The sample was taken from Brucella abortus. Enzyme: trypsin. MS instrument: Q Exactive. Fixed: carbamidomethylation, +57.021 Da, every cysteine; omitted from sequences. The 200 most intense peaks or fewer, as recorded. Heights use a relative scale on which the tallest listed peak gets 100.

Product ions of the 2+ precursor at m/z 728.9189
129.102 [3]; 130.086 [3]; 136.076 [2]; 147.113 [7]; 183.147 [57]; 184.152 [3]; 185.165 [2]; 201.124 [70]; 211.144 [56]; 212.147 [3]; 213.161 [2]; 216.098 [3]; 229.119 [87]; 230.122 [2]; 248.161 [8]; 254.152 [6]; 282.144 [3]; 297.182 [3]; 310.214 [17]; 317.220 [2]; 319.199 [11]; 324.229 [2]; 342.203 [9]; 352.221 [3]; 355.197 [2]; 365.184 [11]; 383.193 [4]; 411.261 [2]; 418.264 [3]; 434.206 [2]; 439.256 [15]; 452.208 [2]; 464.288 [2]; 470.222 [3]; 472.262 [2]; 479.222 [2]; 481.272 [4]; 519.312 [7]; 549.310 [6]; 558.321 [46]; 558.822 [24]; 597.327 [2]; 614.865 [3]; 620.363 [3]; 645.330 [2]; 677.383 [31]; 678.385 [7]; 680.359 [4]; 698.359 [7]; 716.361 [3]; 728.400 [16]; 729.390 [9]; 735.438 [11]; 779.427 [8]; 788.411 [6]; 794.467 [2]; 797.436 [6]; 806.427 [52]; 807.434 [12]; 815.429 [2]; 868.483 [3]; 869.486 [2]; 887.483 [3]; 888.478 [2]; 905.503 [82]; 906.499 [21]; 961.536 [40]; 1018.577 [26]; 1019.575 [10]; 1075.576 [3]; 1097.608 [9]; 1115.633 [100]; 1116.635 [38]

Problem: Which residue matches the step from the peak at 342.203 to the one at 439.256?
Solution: It works out to 97.053, which fits proline (P) (residue mass 97.053).

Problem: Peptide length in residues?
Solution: The peptide is 14 residues long.

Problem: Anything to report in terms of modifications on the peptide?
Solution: Modifications to report: none.

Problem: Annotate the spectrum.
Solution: 147.11 [y1], 248.16 [y2], 319.20 [y3], 418.26 [y4], 519.31 [y5], 620.36 [y6], 677.38 [y7], 806.43 [y8], 905.50 [y9], 1018.58 [y10], 1115.63 [y11], 558.32 [y11++], 614.87 [y12++], 229.12 [b2], 342.20 [b3], 439.26 [b4], 129.10 [y1-H2O], 130.09 [y1-NH3], 788.41 [y8-H2O], 887.48 [y9-H2O], 549.31 [y11-H2O++], 201.12 [a2], 411.26 [a4], 185.17 [LV-CO internal], 211.14 [LP internal], 213.16 [LV internal], 310.21 [PLV internal], 324.23 [LLP internal], 597.33 [PLVEGT internal], 212.15 [LP internal 13C], 230.12 [b2 13C], 558.82 [y11++ 13C], 678.39 [y7 13C], 807.43 [y8 13C], 906.50 [y9 13C], 1019.58 [y10 13C], 1116.64 [y11 13C]

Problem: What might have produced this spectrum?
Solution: DLLPLVEGTTVATK
Estimated confidence: 99%

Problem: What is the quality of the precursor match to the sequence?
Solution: The computed m/z is 728.9165; the error is therefore +3.3 ppm.